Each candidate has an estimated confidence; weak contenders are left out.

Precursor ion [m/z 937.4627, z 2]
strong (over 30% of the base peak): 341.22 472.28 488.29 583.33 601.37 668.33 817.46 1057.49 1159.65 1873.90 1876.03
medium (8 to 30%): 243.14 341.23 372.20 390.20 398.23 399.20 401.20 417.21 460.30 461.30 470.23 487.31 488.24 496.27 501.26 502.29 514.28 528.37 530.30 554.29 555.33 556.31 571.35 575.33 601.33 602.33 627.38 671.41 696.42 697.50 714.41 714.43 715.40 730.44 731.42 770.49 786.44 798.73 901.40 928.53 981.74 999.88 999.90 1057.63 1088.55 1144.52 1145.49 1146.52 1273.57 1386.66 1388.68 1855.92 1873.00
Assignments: 554.29 -> y4 | 668.33 -> y5 +N | 1057.49 -> y8 +PEY | 1144.52 -> y9 +S | 1273.57 -> y10 +E | 1386.66 -> y11 +L | 341.22 -> b3 +VIQ | 488.29 -> b4 +F | 601.37 -> b5 +L | 730.44 -> b6 +E | 817.46 -> b7 +S
Best candidate: VIQFLESPEYNMFTR, 0.99
Modified residues: none; Theoretical neutral mass: 1872.9080 Da; Precursor error: +1.5 ppm; Protein match: ATPase GET3B (GET3B, A1L4Y1); Taxon: Arabidopsis thaliana; Measured neutral mass: 1872.911 Da; Order not shown by the fragments: V1-Q3, P8-Y10, M12-R15

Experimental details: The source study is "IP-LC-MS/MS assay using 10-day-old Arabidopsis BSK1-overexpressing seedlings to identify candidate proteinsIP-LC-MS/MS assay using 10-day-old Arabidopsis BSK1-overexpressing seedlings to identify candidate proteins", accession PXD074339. The sample material stems from Arabidopsis thaliana. enzyme=trypsin. Which instrument and fragmentation? timsTOF Pro and CID.